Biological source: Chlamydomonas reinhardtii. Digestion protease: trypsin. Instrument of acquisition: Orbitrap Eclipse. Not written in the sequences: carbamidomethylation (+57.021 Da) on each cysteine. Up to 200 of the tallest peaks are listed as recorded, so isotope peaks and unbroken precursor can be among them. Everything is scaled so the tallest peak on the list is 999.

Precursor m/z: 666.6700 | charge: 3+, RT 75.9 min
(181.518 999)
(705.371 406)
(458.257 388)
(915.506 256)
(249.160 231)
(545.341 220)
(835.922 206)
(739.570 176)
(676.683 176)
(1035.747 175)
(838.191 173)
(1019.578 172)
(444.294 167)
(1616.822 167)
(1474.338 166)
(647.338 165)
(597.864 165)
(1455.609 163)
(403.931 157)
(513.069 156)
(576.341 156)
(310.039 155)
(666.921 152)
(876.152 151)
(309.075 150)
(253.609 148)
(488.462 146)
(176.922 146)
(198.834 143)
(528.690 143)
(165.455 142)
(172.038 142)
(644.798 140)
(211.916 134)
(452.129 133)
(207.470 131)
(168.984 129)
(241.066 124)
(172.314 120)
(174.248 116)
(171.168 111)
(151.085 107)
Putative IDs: {"YIAAYDLSEGPLCTVLGR": "weak"}
Neutral mass: 1996.988 Da
Fragment assignments:
444.294: y(4)+
545.341: y(5)+
705.371: y(6)+
915.506: y(8)+
458.257: y(8)++
249.160: a(2)+